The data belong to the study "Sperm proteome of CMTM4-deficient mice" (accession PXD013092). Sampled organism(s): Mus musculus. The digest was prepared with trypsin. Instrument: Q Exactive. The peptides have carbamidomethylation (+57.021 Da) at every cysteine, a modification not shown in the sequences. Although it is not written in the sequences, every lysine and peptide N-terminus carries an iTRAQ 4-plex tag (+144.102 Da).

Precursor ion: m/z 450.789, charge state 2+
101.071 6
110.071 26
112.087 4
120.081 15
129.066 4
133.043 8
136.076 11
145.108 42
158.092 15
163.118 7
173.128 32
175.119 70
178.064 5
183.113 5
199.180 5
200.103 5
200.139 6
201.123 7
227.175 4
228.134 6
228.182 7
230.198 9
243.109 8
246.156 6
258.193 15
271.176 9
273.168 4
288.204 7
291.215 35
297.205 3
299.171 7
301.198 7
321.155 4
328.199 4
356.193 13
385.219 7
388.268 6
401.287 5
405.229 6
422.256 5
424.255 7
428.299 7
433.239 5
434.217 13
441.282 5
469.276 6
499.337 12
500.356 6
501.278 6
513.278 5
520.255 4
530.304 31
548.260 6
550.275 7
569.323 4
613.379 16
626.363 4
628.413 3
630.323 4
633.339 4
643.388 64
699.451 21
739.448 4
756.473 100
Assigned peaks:
- R-NH3 immonium, 112.09
- intact tag, 145.11
- y1-NH3, 158.09
- y1, 175.12
- a1, 230.20
- internal GAN, 243.11
- b1, 258.19
- y2-NH3, 271.18
- y2, 288.20
- internal ANI, 299.17
- internal LGAN, 356.19
- y3-NH3, 385.22
- b3, 428.30
- b4, 499.34
- y5-NH3, 513.28
- y5, 530.30
- b5, 613.38
- y6-NH3, 626.36
- y6, 643.39
Candidate: LLGANIR - 0.70; alternatively ILGANIR - 0.30
I/L variants: identical fragment masses.
Measured neutral mass: 899.563 Da